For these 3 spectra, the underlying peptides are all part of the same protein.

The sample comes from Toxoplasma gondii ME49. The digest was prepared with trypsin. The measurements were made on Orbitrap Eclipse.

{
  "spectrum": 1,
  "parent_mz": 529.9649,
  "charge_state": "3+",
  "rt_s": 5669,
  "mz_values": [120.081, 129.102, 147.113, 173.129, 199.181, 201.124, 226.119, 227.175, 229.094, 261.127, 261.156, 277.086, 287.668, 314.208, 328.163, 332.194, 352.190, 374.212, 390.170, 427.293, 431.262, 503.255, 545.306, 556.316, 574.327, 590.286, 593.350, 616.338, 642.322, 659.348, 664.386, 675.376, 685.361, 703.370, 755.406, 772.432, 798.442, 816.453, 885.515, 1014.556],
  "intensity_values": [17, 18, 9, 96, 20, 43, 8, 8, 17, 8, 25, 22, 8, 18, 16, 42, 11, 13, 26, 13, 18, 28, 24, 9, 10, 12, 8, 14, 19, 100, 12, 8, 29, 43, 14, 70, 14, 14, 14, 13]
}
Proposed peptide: TVLIM(+15.99)ELINNVANK, probability 99%
Peak identities:
ion	m/z
y1	147.113
y2	261.156
y3	332.194
y4	431.262
y5	545.306
y6	659.348
y7	772.432
y8	885.515
y9	1014.556
b2	201.124
b3	314.208
b4	427.293
b5	574.327
b6	703.370
b7	816.453
y1-18	129.102
y6-17	642.322
y7-17	755.406
b5-18	556.316
b6-18	685.361
b7-18	798.442
a2	173.129
a6	675.376
int LI-28	199.181
int LI	227.175
int NN	229.094
int IM(+15.99)	261.127
int M(+15.99)E	277.086
int NNV	328.163
int LIM(+15.99)	374.212
int IM(+15.99)E	390.170
int LIM(+15.99)E	503.255

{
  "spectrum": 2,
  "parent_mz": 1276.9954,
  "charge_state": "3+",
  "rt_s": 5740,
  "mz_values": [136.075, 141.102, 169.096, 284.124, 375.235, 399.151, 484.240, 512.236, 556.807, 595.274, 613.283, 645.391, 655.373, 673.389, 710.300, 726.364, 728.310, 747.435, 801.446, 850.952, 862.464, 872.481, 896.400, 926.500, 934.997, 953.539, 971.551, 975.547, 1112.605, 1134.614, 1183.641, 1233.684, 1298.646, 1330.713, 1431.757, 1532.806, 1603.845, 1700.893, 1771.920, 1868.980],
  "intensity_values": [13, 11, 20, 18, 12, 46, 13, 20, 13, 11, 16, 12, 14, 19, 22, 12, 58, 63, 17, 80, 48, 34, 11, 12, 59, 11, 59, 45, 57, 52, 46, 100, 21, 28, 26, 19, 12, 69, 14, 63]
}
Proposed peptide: KGSITSVQAVYVPADDLTDPAPATTFAHLDATTVLSR, probability 99%
Peak identities:
ion	m/z
y3	375.235
y7	747.435
y8	862.464
y9	975.547
y10	1112.605
y10^2	556.807
y11	1183.641
y13	1431.757
y14	1532.806
y15	1603.845
y16	1700.893
y16^2	850.952
y17	1771.920
y18	1868.980
y18^2	934.997
y25^2	1298.646
b7	673.389
b8	801.446
b9	872.481
b10	971.551
b11	1134.614
b12	1233.684
b2-17	169.096
b7-18	655.373
b10-18	953.539
a7	645.391
int PAD	284.124
int PADD	399.151
int PADDL	512.236
int PADDLT	613.283
Y immonium	136.075

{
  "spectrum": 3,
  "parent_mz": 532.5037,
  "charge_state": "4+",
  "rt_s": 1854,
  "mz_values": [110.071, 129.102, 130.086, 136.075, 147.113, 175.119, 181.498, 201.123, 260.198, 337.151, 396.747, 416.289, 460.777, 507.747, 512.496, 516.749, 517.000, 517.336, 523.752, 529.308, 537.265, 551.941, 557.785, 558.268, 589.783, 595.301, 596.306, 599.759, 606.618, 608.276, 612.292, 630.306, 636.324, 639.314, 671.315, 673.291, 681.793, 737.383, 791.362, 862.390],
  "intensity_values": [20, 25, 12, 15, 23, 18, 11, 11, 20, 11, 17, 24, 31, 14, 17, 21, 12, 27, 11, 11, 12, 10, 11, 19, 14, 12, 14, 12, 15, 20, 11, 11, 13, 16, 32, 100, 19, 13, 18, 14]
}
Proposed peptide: TREGNDLYHEM(+15.99)M(+15.99)TTGVIK, probability 99%
Peak identities:
ion	m/z
y1	147.113
y2	260.198
y4	416.289
y5	517.336
y10^2	589.783
y11^2	671.315
b5	558.268
b6	673.291
b6^2	337.151
b10^2	608.276
b11^2	681.793
y1-18	129.102
y1-17	130.086
y10-64^2	557.785
y11-64^2	639.314
y15-17^2	862.390
b10-17^2	599.759
H immonium	110.071
Y immonium	136.075

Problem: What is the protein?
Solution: ATP synthase subunit beta (ATPB, A0A125YYY5).

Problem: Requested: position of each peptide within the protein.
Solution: TVLIMELINNVANK (234-247), TREGNDLYHEMMTTGVIK (261-278), KGSITSVQAVYVPADDLTDPAPATTFAHLDATTVLSR (380-416).

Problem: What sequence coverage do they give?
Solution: The sequence coverage is 69 of 560 residues, equal to 12%.